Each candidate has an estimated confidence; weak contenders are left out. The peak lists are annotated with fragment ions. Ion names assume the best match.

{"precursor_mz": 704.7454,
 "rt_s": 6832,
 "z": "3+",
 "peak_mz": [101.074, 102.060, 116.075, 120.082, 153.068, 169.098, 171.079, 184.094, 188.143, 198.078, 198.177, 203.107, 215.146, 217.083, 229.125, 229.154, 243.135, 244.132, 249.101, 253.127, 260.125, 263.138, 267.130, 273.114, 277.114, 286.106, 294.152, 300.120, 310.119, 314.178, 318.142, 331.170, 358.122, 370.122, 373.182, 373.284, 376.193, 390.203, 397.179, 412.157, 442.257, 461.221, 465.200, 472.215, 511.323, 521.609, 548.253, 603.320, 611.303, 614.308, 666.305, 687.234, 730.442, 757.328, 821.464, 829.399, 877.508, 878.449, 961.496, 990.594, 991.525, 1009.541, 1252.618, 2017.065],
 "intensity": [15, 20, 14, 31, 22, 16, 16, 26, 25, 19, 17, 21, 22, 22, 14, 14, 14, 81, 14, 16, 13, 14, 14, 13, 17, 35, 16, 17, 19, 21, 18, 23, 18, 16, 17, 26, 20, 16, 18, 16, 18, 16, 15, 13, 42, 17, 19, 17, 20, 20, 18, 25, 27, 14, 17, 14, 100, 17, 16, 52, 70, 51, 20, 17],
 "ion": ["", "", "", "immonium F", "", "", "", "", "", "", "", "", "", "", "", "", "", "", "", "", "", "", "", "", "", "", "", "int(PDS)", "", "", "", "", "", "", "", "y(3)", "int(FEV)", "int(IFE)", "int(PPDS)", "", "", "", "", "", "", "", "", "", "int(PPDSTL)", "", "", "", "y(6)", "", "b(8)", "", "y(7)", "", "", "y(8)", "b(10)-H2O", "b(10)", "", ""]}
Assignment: KVGNIPPDSTLIFEVELLK [90%]
Mods: none
Formula: C98H162N22O29
Calculated mass: 2111.1878 Da
Share of listed intensity explained: 32%
Cleavages seen: 6 of 18
Measured neutral mass: 2111.214 Da
Order not shown by the fragments: K1-D8, S9-T10, E14-E16, L17-K19

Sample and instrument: The study catalogues the global proteome of the saprophytic spirochete Leptospira biflexa serovar Patoc strain Patoc 1 (Paris). It compares the proteome with that of pathogenic Leptospira interrogans by orthology analysis. The runs are gel sections of SDS-PAGE lanes of L. biflexa protein samples. Sample details: organism: Leptospira biflexa; strain: serovar Patoc strain Patoc 1 (Paris); fraction: gel section 11. enzyme=trypsin. Tandem mass spectra were obtained on Q Exactive.